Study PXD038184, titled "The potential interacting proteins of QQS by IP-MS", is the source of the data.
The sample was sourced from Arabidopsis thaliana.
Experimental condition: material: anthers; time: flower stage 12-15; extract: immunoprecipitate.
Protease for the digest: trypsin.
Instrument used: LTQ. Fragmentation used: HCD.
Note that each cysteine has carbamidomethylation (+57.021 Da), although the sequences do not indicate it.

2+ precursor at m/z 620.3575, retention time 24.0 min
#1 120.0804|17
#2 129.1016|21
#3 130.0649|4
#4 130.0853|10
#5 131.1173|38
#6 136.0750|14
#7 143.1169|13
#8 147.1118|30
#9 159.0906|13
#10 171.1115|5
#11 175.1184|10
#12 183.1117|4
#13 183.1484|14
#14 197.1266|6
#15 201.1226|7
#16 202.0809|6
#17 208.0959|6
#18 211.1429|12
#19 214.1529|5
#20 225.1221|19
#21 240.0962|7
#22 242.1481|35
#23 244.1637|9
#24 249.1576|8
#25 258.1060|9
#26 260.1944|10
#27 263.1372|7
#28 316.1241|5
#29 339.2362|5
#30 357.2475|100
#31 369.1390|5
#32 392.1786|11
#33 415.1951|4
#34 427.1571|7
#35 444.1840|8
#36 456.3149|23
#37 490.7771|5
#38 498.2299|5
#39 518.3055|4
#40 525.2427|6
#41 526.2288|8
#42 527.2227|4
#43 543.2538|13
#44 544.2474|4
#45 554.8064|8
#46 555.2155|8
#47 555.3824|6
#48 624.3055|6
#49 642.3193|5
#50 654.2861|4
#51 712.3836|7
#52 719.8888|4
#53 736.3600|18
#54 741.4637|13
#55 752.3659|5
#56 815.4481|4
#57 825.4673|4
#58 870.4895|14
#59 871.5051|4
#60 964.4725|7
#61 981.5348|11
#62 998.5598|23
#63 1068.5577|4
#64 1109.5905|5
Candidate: LQQEWVVPLK (99%)
Mods: none; Calculated mass: 1238.7023 Da; Matched intensity: 59%; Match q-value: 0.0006; Order not shown by the fragments: L1-Q2, Q3-E4
Fragment ions:
ion	m/z
y1-H2O	129.1016
y1-NH3	130.0853
y1	147.1118
W immonium	159.0906
PL-CO internal	183.1484
VP internal	197.1266
PL internal	211.1429
a2	214.1529
b2-NH3	225.1221
QE-H2O internal	240.0962
b2	242.1481
QE internal	258.1060
y2	260.1944
EW internal	316.1241
y3-H2O	339.2362
y3	357.2475
EWV internal	415.1951
QEW internal	444.1840
y4	456.3149
y8-H2O²⁺	490.7771
QEWV internal	543.2538
y9-H2O²⁺	554.8064
y5	555.3824
y6	741.4637
y8-NH3	981.5348
y8	998.5598
y9-NH3	1109.5905